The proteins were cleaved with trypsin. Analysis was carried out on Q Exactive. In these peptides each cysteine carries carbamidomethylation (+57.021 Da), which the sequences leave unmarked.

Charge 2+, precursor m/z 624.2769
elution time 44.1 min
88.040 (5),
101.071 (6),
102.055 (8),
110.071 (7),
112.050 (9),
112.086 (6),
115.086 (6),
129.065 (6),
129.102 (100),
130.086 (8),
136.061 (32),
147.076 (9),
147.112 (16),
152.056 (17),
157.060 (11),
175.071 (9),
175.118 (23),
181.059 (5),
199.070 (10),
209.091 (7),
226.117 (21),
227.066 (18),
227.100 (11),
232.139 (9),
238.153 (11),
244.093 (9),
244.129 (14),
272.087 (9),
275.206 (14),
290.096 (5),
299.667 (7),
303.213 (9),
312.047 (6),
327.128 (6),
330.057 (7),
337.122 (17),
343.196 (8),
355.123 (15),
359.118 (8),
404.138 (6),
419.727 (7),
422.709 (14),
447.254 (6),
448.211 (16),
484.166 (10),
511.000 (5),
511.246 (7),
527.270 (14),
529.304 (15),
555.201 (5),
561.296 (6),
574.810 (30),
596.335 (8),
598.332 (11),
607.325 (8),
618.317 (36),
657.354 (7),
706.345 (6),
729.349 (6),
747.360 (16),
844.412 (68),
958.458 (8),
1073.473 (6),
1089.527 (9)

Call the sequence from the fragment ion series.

The precursor's neutral mass is 1246.539 Da, given m/z 624.2769 and charge 2+.

From the C-terminus, the y series, with water plus one proton (19.018) as its origin:
y1 175.118: +156.100 = R
y2 232.139: +57.021 = G
y4 448.211: +216.072 = a gap that may be D + T, or E + S (this step gives no order)
y5 561.296: +113.085 = L/I
y6 618.317: +57.021 = G
y7 747.360: +129.043 = perhaps E
y8 844.412: +97.052 = P
y9 958.458: +114.046 = N
y10 1073.473: +115.015 = D
Final y -> MH+: 174.07 = perhaps S + S

The b ladder begins at 1.007 (a proton) and is read from the N-terminus:
b2 175.071: +174.064 = perhaps S + S
b3 290.096: +115.025 = D
b4 404.138: +114.042 = N

Together the steps give <gap 174.064>DNP<gap 129.043>GL<gap 216.072>GR, with each open stretch written as its mass. Mass does not tell L from I, so L stands for either.

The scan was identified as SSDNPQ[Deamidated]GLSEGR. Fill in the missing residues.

- SS: calculated 174.064, observed 174.064
- Q[Deamidated]: calculated 129.043, observed 129.043
- SE: calculated 216.075, observed 216.072
Peptide mass: 1246.543 Da (calculated).

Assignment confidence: secure, 99%
Fragment assignments: 88.040 immonium D, 102.055 immonium E, 112.086 immonium R-NH3, 147.076 a2+, 157.060 b2-H2O+, 175.071 b2+, 175.118 y1+, 232.139 y2+, 272.087 b3-H2O+, 290.096 b3+, 327.128 int. DNP, 404.138 b4+, 422.709 y8++, 448.211 y4+, 484.166 b5-NH3+, 561.296 y5+, 618.317 y6+, 729.349 y7-H2O+, 747.360 y7+, 844.412 y8+, 958.458 y9+, 1073.473 y10+